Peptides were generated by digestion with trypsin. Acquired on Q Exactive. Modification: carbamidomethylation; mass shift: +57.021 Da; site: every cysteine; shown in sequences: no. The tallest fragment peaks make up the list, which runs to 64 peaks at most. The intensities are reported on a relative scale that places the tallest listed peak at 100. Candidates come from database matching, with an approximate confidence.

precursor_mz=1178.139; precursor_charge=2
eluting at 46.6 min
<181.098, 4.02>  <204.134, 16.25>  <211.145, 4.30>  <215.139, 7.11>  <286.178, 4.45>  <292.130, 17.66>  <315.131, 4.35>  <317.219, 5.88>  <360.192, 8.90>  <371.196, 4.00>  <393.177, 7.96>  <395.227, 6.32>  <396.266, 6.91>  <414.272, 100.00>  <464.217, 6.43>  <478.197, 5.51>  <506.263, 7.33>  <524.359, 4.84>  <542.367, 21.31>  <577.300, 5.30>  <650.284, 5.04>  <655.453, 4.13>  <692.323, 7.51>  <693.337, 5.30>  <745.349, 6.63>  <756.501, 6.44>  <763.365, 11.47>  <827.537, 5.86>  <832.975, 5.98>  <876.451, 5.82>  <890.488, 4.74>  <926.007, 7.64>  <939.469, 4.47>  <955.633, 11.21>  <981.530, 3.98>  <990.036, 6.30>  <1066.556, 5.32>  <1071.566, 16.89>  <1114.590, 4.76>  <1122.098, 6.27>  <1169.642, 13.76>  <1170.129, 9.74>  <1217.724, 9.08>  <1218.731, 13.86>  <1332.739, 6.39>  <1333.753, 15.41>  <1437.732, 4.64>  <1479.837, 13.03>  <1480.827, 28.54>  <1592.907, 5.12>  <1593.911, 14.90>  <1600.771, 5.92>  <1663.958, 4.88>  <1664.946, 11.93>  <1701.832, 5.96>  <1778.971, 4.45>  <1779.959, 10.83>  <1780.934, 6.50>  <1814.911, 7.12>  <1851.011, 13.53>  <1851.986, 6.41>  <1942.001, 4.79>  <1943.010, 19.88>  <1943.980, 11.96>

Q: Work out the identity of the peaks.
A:
y2 204.13
int PL 211.15
b2 215.14
int ATL 286.18
int YQ 292.13
int QAD 315.13
y3 317.22
b3-H2O 360.19
int ADAL 371.20
int TYQ 393.18
y4 414.27
int TYQA 464.22
int YQAD 478.20
b4 506.26
y5 542.37
b5 577.30
y6 655.45
b6 692.32
b7-H2O 745.35
y7 756.50
b7 763.37
y8 827.54
b8 876.45
y9 955.63
y11 1217.72
y13 1479.84
y14 1592.91
y15 1663.96
y16 1778.97
b17 1942.00

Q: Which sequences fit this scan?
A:
#1 ITYQADALFDFDKATLKPLGK (almost certain, 99%)

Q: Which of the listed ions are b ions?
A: b2, b4, b5, b6, b7, b8 and b17.

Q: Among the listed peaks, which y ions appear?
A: y2, y3, y4, y5, y6, y7, y8, y9, y11, y13, y14, y15 and y16.

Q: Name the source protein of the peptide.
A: Membrane protein (VL15_26790, A0A0J5WMJ2, Burkholderia cepacia), residues 94 to 114 (shared; other genes: 6).